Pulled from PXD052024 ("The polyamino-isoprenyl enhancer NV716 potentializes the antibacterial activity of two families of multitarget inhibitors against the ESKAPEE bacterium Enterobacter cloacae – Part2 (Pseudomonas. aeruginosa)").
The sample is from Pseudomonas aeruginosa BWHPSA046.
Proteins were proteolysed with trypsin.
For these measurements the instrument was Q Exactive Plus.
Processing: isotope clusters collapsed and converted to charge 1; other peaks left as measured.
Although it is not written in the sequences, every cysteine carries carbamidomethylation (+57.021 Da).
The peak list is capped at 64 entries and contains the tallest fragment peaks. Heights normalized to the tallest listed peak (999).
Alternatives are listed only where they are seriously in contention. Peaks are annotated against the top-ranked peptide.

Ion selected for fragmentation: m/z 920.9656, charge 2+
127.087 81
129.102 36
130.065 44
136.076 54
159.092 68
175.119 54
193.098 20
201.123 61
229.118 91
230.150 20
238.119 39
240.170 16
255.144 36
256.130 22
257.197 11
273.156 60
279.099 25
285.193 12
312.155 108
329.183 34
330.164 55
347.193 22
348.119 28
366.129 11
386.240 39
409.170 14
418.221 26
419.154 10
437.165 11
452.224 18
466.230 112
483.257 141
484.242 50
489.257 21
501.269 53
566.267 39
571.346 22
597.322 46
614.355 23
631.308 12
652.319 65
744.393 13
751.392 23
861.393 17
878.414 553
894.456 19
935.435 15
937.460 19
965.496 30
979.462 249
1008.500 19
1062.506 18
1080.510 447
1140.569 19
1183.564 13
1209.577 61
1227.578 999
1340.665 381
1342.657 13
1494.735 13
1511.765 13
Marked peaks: 175.12 is y1, 418.22 is y3, 489.26 is y4, 652.32 is y5, 878.41 is y7, 979.46 is y8, 1080.51 is y9, 1227.58 is y10, 1340.67 is y11, 1511.77 is y12, 229.12 is b2, 330.16 is b3, 501.27 is b4, 614.36 is b5, 861.39 is y7-17, 1062.51 is y9-18, 1209.58 is y10-18, 1494.74 is y12-17, 312.16 is b3-18, 483.26 is b4-18, 484.24 is b4-17, 597.32 is b5-17, 744.39 is b6-17, 201.12 is a2, 255.14 is internal TK[Carbamyl]-18, 257.20 is internal K[Carbamyl]I-28, 273.16 is internal TK[Carbamyl], 285.19 is internal K[Carbamyl]I, 386.24 is internal LTK[Carbamyl], 136.08 is Imm-Y, 159.09 is Imm-W
ID: DLTK[Carbamyl]IFTTPEYAGWR
Confidence: strong
Cleavages seen: 11 of 14 | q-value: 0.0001 | Protein's organism: Pseudomonas aeruginosa | Precursor neutral mass: 1839.917 Da | Order taken from the database: D1-L2, P9-E10, G13-W14